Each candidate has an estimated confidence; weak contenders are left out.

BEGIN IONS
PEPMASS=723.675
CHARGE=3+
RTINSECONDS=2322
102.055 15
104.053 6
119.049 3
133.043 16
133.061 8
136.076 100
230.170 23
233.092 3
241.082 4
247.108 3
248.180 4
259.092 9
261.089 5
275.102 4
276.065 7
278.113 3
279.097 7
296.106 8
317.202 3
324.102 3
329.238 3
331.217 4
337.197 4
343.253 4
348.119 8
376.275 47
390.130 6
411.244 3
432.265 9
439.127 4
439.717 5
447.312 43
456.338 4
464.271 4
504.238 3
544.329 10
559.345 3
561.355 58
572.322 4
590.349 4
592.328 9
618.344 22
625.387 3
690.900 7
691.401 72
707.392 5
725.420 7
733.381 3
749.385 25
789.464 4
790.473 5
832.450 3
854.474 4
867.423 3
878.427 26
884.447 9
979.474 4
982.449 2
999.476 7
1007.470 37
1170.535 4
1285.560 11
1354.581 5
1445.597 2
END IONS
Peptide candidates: {"(+229.16)-TTWMEEYDC(+57.02)YNAK(+229.16)": 0.99}
Formula: C90[13C]8H143N19[15N]2O30S2 | Calculated mass: 2167.9960 Da | Cleavages seen: 12 of 12 | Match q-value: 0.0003 | Termini: one end was not made by the enzyme | Residues whose order the peaks leave open: none
Fragment matches:
immonium Y 136.076
y3 561.355
y1 376.275
y2 447.312
b6 1007.470
b5 878.427
b4 749.385
whole tag 230.170
b3 618.344
immonium C(cam) 133.043
immonium E 102.055
b8 1285.560
y3-NH3 544.329
EE internal 259.092
b2 432.265
y5 884.447
C(+57.02)Y-CO internal 296.106
DC(+57.02) internal 276.065
y6 999.476
YD internal 279.097
MEE internal 390.130
immonium M 104.053
y4-NH3 707.392
ME internal 261.089
a6 979.474
b7 1170.535
EE-H2O internal 241.082
YDC(+57.02) internal 439.127
a3 590.349
b1 331.217
YN internal 278.113
C(+57.02)Y internal 324.102
y5-NH3 867.423
b9 1445.597
y6-NH3 982.449

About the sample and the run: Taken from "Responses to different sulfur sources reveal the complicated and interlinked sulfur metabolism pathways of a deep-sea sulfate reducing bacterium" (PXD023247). Sample source (organism): Oceanidesulfovibrio marinus. Sample conditions: run type: fraction series; strain: CS1; material: cells. The sample was digested using trypsin. MS2 spectra: HCD, acquired on Q Exactive Plus.